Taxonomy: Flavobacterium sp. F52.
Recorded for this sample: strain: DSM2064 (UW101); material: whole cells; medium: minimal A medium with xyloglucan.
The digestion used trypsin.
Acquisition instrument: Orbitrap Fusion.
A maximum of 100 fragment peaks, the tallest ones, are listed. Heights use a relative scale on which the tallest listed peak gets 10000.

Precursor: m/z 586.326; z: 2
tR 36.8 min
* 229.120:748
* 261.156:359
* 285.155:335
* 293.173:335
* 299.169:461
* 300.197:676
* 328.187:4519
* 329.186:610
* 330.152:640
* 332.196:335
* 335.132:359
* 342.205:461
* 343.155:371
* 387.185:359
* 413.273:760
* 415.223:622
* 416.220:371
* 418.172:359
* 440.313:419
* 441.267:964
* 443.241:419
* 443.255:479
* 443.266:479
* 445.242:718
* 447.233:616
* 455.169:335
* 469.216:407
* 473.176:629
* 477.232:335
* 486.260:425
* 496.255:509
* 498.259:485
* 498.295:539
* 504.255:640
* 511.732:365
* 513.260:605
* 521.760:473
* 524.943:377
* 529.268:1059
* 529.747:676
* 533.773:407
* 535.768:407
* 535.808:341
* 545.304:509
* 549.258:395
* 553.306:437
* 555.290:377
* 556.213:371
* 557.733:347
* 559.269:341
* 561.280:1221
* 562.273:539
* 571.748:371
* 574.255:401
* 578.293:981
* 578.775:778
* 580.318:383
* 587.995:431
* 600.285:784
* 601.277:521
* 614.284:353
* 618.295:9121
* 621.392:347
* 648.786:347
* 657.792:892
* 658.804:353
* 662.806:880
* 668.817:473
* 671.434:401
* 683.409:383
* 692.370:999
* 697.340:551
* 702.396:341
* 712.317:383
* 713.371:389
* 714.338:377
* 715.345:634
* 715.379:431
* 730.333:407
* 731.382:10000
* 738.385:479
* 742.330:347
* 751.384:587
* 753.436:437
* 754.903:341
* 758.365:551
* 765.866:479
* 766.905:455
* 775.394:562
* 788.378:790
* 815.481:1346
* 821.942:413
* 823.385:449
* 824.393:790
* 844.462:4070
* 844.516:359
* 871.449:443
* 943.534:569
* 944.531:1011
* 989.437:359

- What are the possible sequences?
  LDVILGGGWNK (99%)

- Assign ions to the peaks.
  b(2)+ (229.120), y(2)+ (261.156), internal LGGG (285.155), a(3)+ (300.197), b(3)+ (328.187), a(4)+ (413.273), b(4)+ (441.267), y(3)+ (447.233), y(4)+ (504.255), y(5)+ (561.280), y(6)-NH3+ (601.277), y(6)+ (618.295), y(7)+ (731.382), y(8)+ (844.462), y(9)+ (943.534)